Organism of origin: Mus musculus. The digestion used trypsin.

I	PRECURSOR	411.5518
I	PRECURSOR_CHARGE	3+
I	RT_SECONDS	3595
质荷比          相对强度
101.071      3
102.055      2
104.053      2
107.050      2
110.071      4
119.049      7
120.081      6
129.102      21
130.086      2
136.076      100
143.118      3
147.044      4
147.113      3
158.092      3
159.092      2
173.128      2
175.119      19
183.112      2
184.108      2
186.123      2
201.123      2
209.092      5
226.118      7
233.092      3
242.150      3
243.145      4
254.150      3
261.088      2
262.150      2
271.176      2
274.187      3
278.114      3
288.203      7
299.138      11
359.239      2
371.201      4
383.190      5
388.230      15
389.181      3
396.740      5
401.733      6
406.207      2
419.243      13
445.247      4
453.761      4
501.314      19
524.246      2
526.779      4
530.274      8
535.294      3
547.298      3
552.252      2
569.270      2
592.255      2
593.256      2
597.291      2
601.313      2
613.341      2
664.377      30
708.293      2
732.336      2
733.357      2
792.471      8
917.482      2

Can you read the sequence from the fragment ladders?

The precursor's neutral mass is 1231.634 Da, given m/z 411.5518 and charge 3+.

y ladder, read from the C-terminal end, beginning with water plus a proton (19.018):
y1 175.119: +156.101 = R
y2 274.187: +99.068 = V
y3 388.230: +114.043 = N
y4 501.314: +113.084 = L/I
y5 664.377: +163.063 = Y
y6 792.471: +128.094 = K
Last y -> MH+ (whole peptide): 440.17 = a gap, left open

We read the b series from the N-terminus, starting from a proton (1.007):
b 569.270: +568.263 = a gap, left open
b 732.336: +163.066 = Y

Together the steps give (440.17 Da)KYLNVR, with each open stretch written as its mass. L = Leu or Ile.

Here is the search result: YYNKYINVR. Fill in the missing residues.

440.17: YYN, 440.170 by calculation
Its calculated mass is 1231.635 Da, and the precursor gives 1231.634.

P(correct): 0.99
Annotation: 136.076 -> Y immonium, 158.092 -> y1-17, 175.119 -> y1, 243.145 -> int NK, 274.187 -> y2, 278.114 -> int YN, 299.138 -> a2, 371.201 -> y3-17, 388.230 -> y3, 396.740 -> y6^2, 406.207 -> int YNK, 445.247 -> y7-17^2, 453.761 -> y7^2, 501.314 -> y4, 526.779 -> y8-17^2, 535.294 -> y8^2, 569.270 -> b4, 664.377 -> y5, 732.336 -> b5, 792.471 -> y6